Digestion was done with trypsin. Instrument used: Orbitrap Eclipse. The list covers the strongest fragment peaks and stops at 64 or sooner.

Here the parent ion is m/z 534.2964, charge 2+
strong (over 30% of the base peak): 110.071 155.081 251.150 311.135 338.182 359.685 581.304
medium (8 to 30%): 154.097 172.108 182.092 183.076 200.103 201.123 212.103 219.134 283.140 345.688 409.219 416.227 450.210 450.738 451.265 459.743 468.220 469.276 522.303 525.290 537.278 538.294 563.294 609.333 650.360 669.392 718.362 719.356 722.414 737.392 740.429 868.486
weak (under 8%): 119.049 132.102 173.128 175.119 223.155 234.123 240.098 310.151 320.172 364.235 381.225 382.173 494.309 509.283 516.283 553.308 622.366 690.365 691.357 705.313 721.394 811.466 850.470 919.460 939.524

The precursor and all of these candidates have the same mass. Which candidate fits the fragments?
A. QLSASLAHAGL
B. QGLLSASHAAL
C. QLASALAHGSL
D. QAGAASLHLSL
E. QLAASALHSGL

D = QAGAASLHLSL.

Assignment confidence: 0.99
Interpreted peaks: 132.102 [y1]; 219.134 [y2]; 469.276 [y4]; 669.392 [y6]; 740.429 [y7]; 811.466 [y8]; 868.486 [y9]; 939.524 [y10]; 200.103 [b2]; 201.123 [y2-H2O]; 451.265 [y4-H2O]; 722.414 [y7-H2O]; 850.470 [y9-H2O]; 182.092 [b2-H2O]; 183.076 [b2-NH3]; 240.098 [b3-NH3]; 310.151 [b4-H2O]; 311.135 [b4-NH3]; 382.173 [b5-NH3]; 468.220 [b6-H2O]; 581.304 [b7-H2O]; 718.362 [b8-H2O]; 359.685 [b8-H2O++]; 416.227 [b9-H2O++]; 919.460 [b10-NH3]; 459.743 [b10-H2O++]; 172.108 [a2]; 525.290 [p-H2O++]; 223.155 [int LH-CO]; 251.150 [int LH]; 320.172 [int SLH-H2O]; 338.182 [int SLH]; 364.235 [int LHL]; 409.219 [int ASLH]; 110.071 [imm H]